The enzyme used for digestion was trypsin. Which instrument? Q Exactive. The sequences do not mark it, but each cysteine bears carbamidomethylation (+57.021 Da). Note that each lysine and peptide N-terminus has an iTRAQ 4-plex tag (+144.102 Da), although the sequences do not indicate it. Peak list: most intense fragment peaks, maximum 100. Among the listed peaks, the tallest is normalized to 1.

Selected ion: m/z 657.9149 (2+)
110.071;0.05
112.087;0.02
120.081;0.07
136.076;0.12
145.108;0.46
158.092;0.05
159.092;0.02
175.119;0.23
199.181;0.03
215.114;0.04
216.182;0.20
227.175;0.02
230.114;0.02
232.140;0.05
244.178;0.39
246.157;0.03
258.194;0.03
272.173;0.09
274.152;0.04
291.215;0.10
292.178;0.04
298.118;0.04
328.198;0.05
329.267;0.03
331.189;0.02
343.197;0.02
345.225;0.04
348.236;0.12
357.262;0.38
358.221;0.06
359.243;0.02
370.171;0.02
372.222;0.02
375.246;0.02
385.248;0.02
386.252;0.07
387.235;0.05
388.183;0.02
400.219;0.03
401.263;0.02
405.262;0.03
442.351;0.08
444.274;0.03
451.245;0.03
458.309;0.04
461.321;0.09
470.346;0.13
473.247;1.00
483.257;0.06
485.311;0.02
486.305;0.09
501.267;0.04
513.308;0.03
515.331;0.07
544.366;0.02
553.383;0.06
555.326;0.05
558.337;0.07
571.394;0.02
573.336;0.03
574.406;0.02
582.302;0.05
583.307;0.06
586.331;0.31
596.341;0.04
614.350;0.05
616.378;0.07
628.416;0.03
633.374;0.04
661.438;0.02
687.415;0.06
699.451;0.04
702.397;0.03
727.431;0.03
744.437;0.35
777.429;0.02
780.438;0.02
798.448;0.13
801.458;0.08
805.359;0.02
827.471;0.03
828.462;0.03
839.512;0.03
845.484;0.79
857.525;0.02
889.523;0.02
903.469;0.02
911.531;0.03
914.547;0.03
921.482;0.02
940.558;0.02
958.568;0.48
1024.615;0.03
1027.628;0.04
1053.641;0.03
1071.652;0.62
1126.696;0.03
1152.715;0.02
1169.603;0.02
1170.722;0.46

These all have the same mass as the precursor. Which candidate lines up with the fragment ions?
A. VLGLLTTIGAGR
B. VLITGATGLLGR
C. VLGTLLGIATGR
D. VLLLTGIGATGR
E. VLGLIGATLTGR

(B)
b and y ion matches: 6 for A, 18 for B, 9 for C, 8 for D and 6 for E.

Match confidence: 0.99
Assigned peaks: y1+ = 175.119; y2+ = 232.140; y3+ = 345.225; y4+ = 458.309; y5+ = 515.331; y6+ = 616.378; y7+ = 687.415; y8+ = 744.437; y9+ = 845.484; y10+ = 958.568; y11+ = 1071.652; b1+ = 244.178; b2+ = 357.262; b3+ = 470.346; b4+ = 571.394; b5+ = 628.416; b6+ = 699.451; b8+ = 857.525; y1-NH3+ = 158.092; y2-NH3+ = 215.114; y3-NH3+ = 328.198; y9-H2O+ = 827.471; y9-NH3+ = 828.462; y10-H2O+ = 940.558; y11-H2O+ = 1053.641; b4-H2O+ = 553.383; b8-H2O+ = 839.512; a1+ = 216.182; a2+ = 329.267; a3+ = 442.351; internal LI-CO = 199.181; internal LI = 227.175; internal TGA = 230.114; internal ITGA = 343.197; internal LITG = 385.248; imm. R-NH3 = 112.087; tag ion = 145.108